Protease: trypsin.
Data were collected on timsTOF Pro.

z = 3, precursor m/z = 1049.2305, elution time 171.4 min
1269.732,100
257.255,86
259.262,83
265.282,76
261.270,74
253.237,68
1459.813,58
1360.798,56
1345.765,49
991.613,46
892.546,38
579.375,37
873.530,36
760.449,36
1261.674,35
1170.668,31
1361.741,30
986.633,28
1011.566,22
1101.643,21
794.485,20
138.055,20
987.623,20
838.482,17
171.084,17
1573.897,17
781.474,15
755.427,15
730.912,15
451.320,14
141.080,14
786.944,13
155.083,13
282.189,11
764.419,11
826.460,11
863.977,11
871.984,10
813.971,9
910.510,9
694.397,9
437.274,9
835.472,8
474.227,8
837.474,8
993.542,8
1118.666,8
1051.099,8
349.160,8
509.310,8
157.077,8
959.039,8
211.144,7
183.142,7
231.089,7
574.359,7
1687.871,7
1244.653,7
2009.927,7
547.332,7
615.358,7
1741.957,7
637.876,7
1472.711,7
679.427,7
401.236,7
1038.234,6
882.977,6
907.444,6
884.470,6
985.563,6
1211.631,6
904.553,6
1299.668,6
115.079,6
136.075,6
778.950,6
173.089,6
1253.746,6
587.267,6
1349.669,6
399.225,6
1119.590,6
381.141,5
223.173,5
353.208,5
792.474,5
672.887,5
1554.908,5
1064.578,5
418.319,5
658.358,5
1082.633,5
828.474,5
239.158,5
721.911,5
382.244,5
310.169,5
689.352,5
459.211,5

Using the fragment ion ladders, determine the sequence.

For the precursor at m/z 1049.2305 in charge state 3+, the neutral mass is 3144.670 Da.

Series: y; read from: C-terminus; start: water plus a proton (19.018):
y1 451.320: +432.302 = K(+304.21)
y2 579.375: +128.055 = Q
y4 781.474: +202.099 = perhaps T + T
y5 910.510: +129.036 = E
y6 1011.566: +101.056 = T
y8 1211.631: +200.065 = possibly A + E
y(n) 1472.711: +261.080 = possibly C(+57.02) + T, or M(+15.99) + N
Step from the last y ion to MH+: 1672.97 = unidentified residues

b ladder, starting at 1.007 for a proton, read from the N-terminus:
b(n) 760.449: +759.442 = unidentified residues
b(n) 873.530: +113.081 = L/I
b(n) 986.633: +113.103 = L/I
b(n) 1101.643: +115.010 = D
b(n) 1261.674: +160.031 = C(+57.02)
b(n) 1459.813: +198.139 = perhaps V + V

Given the precursor mass, the b ion at 1459.813 and the y ion at 1472.711 break bonds that are 214.16 apart: unidentified residues

Combined: <759.442>LLDC[Carbamidomethyl]<198.139><214.16><261.080><200.065>TE<202.099>QK[TMTpro]. These steps give only the mass of each gap. Any L could be I.

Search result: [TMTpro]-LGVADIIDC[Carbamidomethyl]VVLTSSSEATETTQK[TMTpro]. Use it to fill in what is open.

[TMTpro]-LGVAD weighs 759.445, for the gap of 759.442.
VV weighs 198.137, for the gap of 198.139.
LT weighs 214.132, for the gap of 214.16.
SSS weighs 261.096, for the gap of 261.080.
EA weighs 200.080, for the gap of 200.065.
TT weighs 202.095, for the gap of 202.099.
Peptide mass: 3144.672 Da (calculated).

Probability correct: 0.99
What each peak is:
internal VADI: 399.225
internal VLTS: 401.236
y1: 451.320
y2: 579.375
b5: 760.449
y4: 781.474
b6: 873.530
y14-H2O^2: 884.470
y5: 910.510
b7: 986.633
y6-H2O: 993.542
y6: 1011.566
y7-H2O: 1064.578
b8: 1101.643
y8: 1211.631
b9: 1261.674
b11: 1459.813
y11: 1472.711
b12-H2O: 1554.908